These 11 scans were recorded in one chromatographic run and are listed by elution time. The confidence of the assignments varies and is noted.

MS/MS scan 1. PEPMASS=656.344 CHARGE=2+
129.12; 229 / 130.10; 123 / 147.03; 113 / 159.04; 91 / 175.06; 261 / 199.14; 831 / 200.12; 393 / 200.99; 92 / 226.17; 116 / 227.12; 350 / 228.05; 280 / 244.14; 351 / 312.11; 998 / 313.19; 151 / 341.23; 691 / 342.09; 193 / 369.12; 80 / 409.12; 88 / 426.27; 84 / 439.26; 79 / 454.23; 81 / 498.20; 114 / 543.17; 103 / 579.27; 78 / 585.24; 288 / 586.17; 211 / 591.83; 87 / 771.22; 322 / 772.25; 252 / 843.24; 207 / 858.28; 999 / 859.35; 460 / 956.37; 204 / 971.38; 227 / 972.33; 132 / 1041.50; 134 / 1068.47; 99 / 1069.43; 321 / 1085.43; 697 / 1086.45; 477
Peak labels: 175.06 (y1 +R), 312.11 (y2 +H), 498.20 (y4 +AD), 585.24 (y5 +S), 771.22 (y6 +W), 858.28 (y7 +S), 971.38 (y8 +I), 1085.43 (y9 +N), 543.17 (y9^2), 227.12 (b2 +II), 341.23 (b3 +N), 454.23 (b4 +I), 409.12 (y3-H2O), 1068.47 (y9-NH3), 199.14 (a2), 426.27 (a4), 159.04 (Imm-W), 859.35 (y7 isotope), 972.33 (y8 isotope), 1086.45 (y9 isotope)
Peptide: IINISWSADHR, 0.99
Formula: C58H90N18O17
Intensity explained: 67%
Cleavage: one end was not made by the enzyme

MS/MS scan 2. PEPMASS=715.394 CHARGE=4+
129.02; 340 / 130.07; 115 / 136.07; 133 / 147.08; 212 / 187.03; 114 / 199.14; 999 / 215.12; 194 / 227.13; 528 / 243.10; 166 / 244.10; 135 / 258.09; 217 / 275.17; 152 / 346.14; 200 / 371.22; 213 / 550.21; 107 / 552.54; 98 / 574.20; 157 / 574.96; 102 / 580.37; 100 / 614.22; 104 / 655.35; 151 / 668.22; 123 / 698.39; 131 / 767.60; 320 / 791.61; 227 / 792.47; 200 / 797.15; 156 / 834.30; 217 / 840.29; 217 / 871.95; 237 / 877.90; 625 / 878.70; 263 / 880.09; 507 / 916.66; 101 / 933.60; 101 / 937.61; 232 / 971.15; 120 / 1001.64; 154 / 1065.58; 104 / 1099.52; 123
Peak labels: 147.08 (y1 +K), 275.17 (y2 +Q), 346.14 (y3 +A), 655.35 (y6 +PVI), 767.60 (y14^2), 880.09 (y16^2 +PQ), 937.61 (y17^2 +D), 1001.64 (y18^2 +K), 668.22 (y18^3), 1065.58 (y19^2 +Q), 797.15 (y21^3 +QM), 840.29 (y22^3 +E), 877.90 (y23^3 +L), 227.13 (b2 +LI), 1099.52 (b9), 550.21 (b9^2), 698.39 (b12^2 +PQA), 129.02 (y1-H2O), 258.09 (y2-NH3), 580.37 (b5-NH3), 199.14 (a2)
Peptide: LILEQMQKDPQALSDHLKNPVIAQK via the M+1 peak, 0.85
Formula: C126H213N35O38S
Intensity explained: 66%

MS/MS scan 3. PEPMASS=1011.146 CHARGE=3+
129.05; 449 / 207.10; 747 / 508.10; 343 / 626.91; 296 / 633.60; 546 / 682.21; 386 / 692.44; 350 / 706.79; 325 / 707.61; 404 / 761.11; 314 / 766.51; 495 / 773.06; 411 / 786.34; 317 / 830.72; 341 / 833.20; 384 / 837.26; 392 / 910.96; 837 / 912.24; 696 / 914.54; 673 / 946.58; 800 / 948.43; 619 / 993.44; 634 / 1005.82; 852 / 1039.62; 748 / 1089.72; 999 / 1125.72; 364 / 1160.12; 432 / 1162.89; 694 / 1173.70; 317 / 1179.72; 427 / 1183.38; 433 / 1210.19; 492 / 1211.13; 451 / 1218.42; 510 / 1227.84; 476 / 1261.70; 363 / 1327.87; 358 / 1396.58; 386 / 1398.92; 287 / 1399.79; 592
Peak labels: 633.60 (y6), 910.96 (y16^2), 946.58 (y17^2 +A), 1039.62 (y18^2 +W), 1162.89 (y20^2 +FV), 1398.92 (y25^2), 707.61 (b7), 207.10 (a2)
Peptide: SFGSAQEFVWAHDSSEYAIRESNSVVK via the M+1 peak, 0.60

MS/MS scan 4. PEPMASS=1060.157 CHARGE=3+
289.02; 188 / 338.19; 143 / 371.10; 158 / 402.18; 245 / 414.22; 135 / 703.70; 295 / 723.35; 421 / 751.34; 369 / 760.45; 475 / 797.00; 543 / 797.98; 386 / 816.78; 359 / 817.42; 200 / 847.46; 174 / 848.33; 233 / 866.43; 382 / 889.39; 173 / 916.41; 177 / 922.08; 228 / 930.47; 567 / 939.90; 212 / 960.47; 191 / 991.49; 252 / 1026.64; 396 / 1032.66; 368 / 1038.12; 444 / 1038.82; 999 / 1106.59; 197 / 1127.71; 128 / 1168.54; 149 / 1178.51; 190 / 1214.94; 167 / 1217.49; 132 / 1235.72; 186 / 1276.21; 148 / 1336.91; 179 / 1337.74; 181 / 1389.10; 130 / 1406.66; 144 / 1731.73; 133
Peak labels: 289.02 (y2 +NR), 402.18 (y3 +L), 991.49 (y8), 1106.59 (y9 +D), 1235.72 (y10 +E), 1731.73 (y14), 866.43 (y14^2), 414.22 (b4), 922.08 (b16^2), 1276.21 (b22^2), 1389.10 (b24^2 +LI)
Peptide: VGTRCCTKPESERM[Oxidation]PC[Trioxidation]TEDYLSLILNR, 0.25; alternatively VGTRC[Trioxidation]CTKPESERM[Oxidation]PCTEDYLSLILNR, 0.05; alternatively VGTRCC[Trioxidation]TKPESERM[Oxidation]PCTEDYLSLILNR, 0.05
The fragments leave the site open.

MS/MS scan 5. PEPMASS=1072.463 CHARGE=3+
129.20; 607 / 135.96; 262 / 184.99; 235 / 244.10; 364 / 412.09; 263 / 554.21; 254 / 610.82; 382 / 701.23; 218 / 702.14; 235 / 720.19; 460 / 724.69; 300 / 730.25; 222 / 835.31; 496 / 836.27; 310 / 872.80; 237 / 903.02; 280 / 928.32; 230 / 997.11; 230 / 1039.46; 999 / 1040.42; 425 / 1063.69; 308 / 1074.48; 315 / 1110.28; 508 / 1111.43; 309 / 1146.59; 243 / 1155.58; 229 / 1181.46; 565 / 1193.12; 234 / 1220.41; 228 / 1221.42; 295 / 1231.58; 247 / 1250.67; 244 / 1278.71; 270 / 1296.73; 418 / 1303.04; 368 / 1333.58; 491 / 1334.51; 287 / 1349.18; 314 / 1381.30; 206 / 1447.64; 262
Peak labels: 720.19 (y5), 835.31 (y6 +D), 1039.46 (y8 +GF), 1110.28 (y9 +A), 1181.46 (y10 +A), 1278.71 (y21^2), 1220.41 (b10), 610.82 (b10^2), 1333.58 (b11 +I), 1447.64 (b12 +N), 724.69 (b12^2), 903.02 (b15^2 +LDE), 836.27 (y6 isotope), 1040.42 (y8 isotope), 1111.43 (y9 isotope), 1334.51 (b11 isotope)
Peptide: TGDQEERQEFINLDEN[Deamidated]DAAGFDEEWTR, 0.50; alternatively TGDQEERQEFINLDENDAAGFDEEWTR via the M+1 peak, 0.10; alternatively TGDQEERQ[Deamidated]EFINLDENDAAGFDEEWTR, 0.10; alternatively TGDQEER[Deamidated]QEFINLDENDAAGFDEEWTR, 0.05

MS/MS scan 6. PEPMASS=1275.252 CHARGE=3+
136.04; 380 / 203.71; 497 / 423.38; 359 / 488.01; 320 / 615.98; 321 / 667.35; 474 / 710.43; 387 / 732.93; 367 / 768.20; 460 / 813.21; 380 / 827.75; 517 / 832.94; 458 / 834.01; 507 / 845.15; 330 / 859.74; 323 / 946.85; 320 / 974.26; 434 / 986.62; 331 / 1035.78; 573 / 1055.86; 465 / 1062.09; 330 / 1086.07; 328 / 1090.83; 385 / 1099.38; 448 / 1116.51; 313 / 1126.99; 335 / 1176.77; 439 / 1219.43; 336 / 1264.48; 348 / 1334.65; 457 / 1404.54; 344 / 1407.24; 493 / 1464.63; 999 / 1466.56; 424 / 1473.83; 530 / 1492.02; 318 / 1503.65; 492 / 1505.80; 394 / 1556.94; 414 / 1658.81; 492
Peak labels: none
Peptide: no peptide assigned

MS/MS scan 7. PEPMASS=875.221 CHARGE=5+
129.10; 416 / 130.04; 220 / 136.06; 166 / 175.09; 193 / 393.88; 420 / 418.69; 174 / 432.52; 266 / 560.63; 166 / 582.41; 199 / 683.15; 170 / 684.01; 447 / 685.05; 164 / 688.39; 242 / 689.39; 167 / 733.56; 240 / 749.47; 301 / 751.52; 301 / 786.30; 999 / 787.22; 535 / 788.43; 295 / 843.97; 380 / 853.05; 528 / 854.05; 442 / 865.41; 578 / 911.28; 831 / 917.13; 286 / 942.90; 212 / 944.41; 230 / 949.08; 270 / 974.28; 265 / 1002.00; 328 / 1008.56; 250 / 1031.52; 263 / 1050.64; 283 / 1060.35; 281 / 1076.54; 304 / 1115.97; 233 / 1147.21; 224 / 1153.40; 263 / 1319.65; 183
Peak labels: 175.09 (y1 +R), 786.30 (y6), 393.88 (y6^2), 974.28 (y8 +GM), 683.15 (b12^2), 1050.64 (b28^3), 865.41 (b7-H2O), 917.13 (y7 or b24^3), 787.22 (y6 isotope)
Peptide: KDKERPEISPPSDFEHTIHVGFDSITGEFTGMPEQWAR via the M+1 peak, 0.60

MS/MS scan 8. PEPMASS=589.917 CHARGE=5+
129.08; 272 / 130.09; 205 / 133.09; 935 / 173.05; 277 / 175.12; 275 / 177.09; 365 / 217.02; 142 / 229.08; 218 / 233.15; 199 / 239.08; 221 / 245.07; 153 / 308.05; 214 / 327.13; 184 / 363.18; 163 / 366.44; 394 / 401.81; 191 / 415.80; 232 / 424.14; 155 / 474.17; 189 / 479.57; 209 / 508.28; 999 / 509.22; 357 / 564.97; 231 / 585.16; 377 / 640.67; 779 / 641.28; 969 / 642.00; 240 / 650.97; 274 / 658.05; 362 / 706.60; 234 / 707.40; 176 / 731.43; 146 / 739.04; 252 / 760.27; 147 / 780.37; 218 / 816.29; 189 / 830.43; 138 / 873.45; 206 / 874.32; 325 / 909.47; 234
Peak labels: 363.18 (y3 +SEK), 780.37 (y12^2), 816.29 (y13^2 +A), 873.45 (y14^2 +D), 739.04 (y19^3), 731.43 (b7), 366.44 (b7^2), 830.43 (b8 +V), 415.80 (b8^2), 508.28 (b10^2 +QG), 564.97 (b11^2 +L), 658.05 (b13^2 +AD), 129.08 (y1-H2O), 474.17 (y4-H2O)
Peptide: HRPIGIGVQGLADAFILMRYPFESEK via the M+1 peak, 0.90
Formula: C135H210N36O36S
Intensity explained: 33%

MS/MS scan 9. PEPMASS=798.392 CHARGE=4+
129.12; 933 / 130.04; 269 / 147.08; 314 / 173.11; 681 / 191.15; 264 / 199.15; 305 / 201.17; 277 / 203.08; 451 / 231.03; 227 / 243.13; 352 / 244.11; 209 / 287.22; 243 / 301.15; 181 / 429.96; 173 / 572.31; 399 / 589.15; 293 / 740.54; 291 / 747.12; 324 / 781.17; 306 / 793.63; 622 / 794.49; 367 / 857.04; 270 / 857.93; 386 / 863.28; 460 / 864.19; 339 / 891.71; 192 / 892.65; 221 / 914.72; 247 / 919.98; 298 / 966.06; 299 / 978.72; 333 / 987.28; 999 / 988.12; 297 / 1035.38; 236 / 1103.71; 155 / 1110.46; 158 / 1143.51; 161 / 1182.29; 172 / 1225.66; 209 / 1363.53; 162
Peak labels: 147.08 (y1 +K), 793.63 (y14^2), 857.93 (y15^2 +K), 572.31 (y15^3), 978.72 (y17^2 +EI), 1035.38 (y18^2 +L), 1182.29 (y20^2 +FF), 1225.66 (y21^2 +S), 863.28 (y22^3 +H), 919.98 (y24^3 +GL), 987.28 (y26^3 +SD), 231.03 (b2 +TE), 740.54 (b7), 1363.53 (b12), 129.12 (y1-H2O), 203.08 (a2)
Peptide: TESDGLHSFFLEIKETTESLRGEFSAMK via the M+1 peak, 0.90
Formula: C140H217N35O48S
Intensity explained: 50%

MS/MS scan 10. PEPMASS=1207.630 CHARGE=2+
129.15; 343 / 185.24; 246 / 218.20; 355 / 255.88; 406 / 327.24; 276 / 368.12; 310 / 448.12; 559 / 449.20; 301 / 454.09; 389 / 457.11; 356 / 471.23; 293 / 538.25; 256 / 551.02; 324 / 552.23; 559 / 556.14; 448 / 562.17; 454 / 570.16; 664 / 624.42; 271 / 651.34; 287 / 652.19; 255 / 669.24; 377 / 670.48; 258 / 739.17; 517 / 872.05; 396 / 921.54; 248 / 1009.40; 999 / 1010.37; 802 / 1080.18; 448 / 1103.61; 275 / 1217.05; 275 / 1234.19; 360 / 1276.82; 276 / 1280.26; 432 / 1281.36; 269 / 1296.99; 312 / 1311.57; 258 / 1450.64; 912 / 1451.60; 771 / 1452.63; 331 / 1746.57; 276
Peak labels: 218.20 (y2 +AK), 448.12 (y4 +TE), 1009.40 (y9), 1450.64 (y14), 185.24 (b2 +AI), 255.88 (b3 +A), 570.16 (b7), 669.24 (b8 +V), 129.15 (y1-H2O), 552.23 (b7-H2O), 651.34 (b8-H2O), 327.24 (a4), 1080.18 (y22^2 or y10), 1010.37 (y9 isotope), 1451.60 (y14 isotope)
Peptide: AIAVSAGVPVVPGTDAPISC[Trioxidation]LTEAK, 0.35

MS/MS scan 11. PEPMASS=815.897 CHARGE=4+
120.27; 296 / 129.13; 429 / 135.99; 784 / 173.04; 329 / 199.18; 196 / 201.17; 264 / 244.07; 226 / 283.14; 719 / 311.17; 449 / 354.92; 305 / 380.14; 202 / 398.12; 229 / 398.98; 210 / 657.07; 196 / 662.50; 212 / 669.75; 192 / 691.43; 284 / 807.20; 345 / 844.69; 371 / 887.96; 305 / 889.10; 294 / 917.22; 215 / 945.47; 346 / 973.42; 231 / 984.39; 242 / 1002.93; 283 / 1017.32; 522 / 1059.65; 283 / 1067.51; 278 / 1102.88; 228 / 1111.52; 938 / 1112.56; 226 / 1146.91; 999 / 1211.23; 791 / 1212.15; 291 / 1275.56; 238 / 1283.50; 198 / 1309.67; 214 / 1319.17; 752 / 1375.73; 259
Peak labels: 887.96 (y15^2), 945.47 (y16^2 +D), 1067.51 (y18^2 +ED), 1111.52 (y19^2 +S), 1146.91 (y20^2 +A), 1211.23 (y21^2 +E), 1275.56 (y22^2 +Q), 917.22 (y24^3 +LS), 311.17 (b2 +FY), 398.12 (b3 +S), 244.07 (y2-H2O), 1309.67 (y23-H2O^2), 380.14 (b3-H2O), 283.14 (a2), 1002.93 (y17^2 or b17^2), 135.99 (Imm-Y)
Peptide: FYSILSQEASEDDLHRLDSTVCEVLFSR via the M+1 peak, 0.90
Formula: C142H219N37O49S
Intensity explained: 50%

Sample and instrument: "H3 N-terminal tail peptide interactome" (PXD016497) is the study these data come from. Sample origin: Xenopus laevis. Sample conditions: material: egg extract; extract: biotinylated H3.3 N-terminal tail peptide pull-down, streptavidin beads. Proteins were proteolysed with trypsin. The peptide ions were fragmented by HCD; the mass spectrometer was Orbitrap Fusion. The fragment scans are low resolution (about ±0.5 m/z).